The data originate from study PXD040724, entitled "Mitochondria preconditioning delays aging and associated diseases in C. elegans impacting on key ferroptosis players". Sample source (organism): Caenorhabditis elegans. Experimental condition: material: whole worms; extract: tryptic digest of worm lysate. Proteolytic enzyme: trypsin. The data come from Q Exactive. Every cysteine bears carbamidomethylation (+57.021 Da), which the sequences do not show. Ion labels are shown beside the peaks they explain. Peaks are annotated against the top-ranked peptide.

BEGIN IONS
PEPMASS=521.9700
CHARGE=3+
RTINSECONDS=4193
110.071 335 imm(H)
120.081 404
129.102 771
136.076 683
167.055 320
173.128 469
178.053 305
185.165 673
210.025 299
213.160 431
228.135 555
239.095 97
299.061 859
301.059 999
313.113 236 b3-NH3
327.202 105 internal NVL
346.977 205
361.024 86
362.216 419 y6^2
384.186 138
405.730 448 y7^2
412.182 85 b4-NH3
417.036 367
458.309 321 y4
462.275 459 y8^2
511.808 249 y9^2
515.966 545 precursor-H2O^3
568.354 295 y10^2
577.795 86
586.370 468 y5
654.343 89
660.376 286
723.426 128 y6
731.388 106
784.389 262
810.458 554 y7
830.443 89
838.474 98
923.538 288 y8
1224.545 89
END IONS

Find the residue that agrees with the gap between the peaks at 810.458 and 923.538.
The residue matching the gap of 113.080 is leucine or isoleucine (L/I), residue mass 113.084.

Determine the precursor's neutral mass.
1562.888 Da, obtained as 3 × (m/z − 1.00728).

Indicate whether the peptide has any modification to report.
No modification to report.

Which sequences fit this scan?
* QSNVLVISHQAVLR (confidence 99%)